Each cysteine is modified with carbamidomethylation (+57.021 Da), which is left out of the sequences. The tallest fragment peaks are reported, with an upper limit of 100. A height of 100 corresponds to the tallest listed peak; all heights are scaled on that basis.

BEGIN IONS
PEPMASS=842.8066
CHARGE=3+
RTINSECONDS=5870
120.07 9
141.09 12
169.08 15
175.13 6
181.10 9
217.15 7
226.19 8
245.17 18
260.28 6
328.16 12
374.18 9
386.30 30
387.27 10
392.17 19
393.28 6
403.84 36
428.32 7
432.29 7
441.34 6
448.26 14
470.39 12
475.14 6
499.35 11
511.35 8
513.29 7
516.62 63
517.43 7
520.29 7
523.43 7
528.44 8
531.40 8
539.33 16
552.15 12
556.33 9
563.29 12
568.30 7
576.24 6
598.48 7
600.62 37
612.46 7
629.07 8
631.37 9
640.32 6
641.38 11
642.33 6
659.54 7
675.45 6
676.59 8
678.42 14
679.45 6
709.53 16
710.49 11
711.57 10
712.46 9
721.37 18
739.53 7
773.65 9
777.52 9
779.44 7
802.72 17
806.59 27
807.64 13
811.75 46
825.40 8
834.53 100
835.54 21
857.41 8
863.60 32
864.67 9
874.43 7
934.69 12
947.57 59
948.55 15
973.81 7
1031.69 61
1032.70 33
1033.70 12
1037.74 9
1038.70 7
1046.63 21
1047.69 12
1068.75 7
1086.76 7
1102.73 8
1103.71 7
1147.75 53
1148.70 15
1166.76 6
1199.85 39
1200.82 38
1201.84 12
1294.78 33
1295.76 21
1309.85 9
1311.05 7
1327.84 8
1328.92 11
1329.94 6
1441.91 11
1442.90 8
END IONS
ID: SSVSGAGLLGSGLLGAPAPAGPPLLPGGR
ID confidence: 99%
Modified residues: none; Chemical formula: C112H188N32O34; Share of listed intensity explained: 38%; Backbone bonds with an ion: 15 of 28; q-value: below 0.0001; Protein match: Uncharacterized protein (TGME49_209108, S8GUS3); Precursor neutral mass: 2525.398 Da; Order not shown by the fragments: S1-A6, G7-L8, L9-G12, P19-A20, P26-R29
Marked peaks: b6^2 at 245.17, y4 at 386.30, y4 M+1 at 387.27, y8^2 at 403.84, y9^2 at 432.29, y5 at 499.35, y11^2 at 516.62, y12^2 at 552.15, b14^2 at 600.62, y6 at 612.46, b15^2 at 629.07, b8-H2O at 641.38, b8-H2O M+1 at 642.33, b8 at 659.54, y7 at 709.53, y16^2 at 721.37, b18-H2O^2 at 739.53, y17^2 at 777.52, y8 at 806.59, y8 M+1 at 807.64, y9 at 863.60, y9 M+1 at 864.67, y10 or y21^2 at 934.69, y11 at 1031.69, y11 M+1 at 1032.70, b13-H2O at 1068.75, b13 at 1086.76, y12 at 1102.73, y12 M+1 at 1103.71, y13 at 1199.85, y15 or b16 at 1327.84

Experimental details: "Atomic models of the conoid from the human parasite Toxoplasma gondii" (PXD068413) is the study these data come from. The sample was taken from Toxoplasma gondii. Proteins were digested with trypsin. Instrument: Orbitrap Eclipse. MS2 resolution: low (0.5 m/z tolerance).